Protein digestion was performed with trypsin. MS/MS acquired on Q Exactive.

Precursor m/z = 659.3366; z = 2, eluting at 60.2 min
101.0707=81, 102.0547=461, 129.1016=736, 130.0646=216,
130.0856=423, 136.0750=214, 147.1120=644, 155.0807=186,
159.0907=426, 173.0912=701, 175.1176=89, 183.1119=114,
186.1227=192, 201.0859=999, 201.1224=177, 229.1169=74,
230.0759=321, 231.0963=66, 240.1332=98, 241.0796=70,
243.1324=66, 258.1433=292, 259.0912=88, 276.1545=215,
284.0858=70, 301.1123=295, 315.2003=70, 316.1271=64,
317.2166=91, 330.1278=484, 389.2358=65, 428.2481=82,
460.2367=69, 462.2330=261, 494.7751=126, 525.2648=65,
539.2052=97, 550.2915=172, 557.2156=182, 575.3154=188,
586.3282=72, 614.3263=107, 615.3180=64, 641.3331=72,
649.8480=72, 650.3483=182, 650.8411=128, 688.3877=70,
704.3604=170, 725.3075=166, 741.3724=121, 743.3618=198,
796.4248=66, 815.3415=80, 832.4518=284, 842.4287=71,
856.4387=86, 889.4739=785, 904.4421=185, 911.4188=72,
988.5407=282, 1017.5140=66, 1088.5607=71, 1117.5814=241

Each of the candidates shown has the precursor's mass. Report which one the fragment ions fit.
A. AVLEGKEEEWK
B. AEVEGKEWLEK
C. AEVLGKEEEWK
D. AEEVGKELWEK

Option D. b and y ion matches: 3 for A, 11 for B, 5 for C and 13 for D.

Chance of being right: 99%
What each peak is: 201.0859 (b(2)); 889.4739 (y(7)); 129.1016 (y(1)-18); 173.0912 (a(2)); 147.1120 (y(1)); 330.1278 (b(3)); 102.0547 (Imm-E); 159.0907 (Imm-W); 130.0856 (y(1)-17); 258.1433 (y(2)-18); 832.4518 (y(6)); 988.5407 (y(8)); 462.2330 (y(3)); 1117.5814 (y(9)); 276.1545 (y(2)); 186.1227 (int. GK); 575.3154 (y(4)); 201.1224 (int. EV-28); 550.2915 (y(9)-18^2); 704.3604 (y(5)); 494.7751 (y(8)^2); 259.0912 (int. EE); 856.4387 (b(8)); 428.2481 (int. GKEL); 229.1169 (int. EV); 241.0796 (int. EE-18); 243.1324 (int. EL); 231.0963 (int. EE-28); 316.1271 (int. WE)